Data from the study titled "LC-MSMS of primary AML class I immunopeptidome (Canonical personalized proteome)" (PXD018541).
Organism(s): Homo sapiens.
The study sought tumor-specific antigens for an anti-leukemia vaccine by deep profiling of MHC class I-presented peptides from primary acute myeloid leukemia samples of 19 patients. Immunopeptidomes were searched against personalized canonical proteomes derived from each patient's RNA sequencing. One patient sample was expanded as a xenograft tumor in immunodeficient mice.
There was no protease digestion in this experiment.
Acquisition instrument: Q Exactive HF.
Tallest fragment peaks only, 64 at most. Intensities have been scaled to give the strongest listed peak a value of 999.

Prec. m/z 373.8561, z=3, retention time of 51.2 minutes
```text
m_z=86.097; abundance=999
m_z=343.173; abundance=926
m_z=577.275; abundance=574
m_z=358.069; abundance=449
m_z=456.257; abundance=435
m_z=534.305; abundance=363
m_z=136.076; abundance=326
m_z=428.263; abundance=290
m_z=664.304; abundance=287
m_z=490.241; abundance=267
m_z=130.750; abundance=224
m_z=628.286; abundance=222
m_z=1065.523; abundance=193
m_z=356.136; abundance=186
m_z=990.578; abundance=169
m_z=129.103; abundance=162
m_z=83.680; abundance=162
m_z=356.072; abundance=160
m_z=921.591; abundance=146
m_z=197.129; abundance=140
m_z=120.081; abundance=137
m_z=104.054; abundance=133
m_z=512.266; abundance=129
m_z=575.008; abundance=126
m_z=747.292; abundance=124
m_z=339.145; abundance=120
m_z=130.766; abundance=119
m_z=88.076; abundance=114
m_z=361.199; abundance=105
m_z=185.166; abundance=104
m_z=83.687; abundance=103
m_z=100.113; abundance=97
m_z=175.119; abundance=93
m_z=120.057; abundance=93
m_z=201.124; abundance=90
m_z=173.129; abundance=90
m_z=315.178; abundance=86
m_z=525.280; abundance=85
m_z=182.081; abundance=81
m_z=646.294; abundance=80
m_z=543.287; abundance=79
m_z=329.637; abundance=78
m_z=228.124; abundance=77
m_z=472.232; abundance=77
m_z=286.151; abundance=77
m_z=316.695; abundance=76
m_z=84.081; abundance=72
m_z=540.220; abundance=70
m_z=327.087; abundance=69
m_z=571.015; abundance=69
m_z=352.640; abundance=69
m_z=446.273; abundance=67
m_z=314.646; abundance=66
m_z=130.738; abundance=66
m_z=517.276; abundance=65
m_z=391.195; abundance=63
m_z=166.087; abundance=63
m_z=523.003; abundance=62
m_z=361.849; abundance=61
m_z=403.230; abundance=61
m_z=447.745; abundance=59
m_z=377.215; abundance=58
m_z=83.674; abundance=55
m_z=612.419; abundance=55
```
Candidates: {"REGLSSERW": 0.99}
Mods: none
Monoisotopic mass: 1118.5469 Da
Precursor mass error: -0.4 ppm
Backbone bonds with an ion: 6 of 8
From protein: Lysine-specific demethylase 5B (KDM5B, Q9UGL1)
Residues: 1416-1424
Protein's organism: Homo sapiens
Precursor neutral mass: 1118.546 Da
Residues whose order the peaks leave open: R1-E2, R8-W9
Peak labels:
m/z 86.097: immonium L/I
m/z 286.151: b2+
m/z 315.178: a3+
m/z 343.173: b3+
m/z 361.199: y2+
m/z 428.263: a4+
m/z 456.257: b4+
m/z 472.232: y3-H2O+
m/z 490.241: y3+
m/z 525.280: b5-H2O+
m/z 543.287: b5+
m/z 577.275: y4+
m/z 646.294: y5-H2O+
m/z 664.304: y5+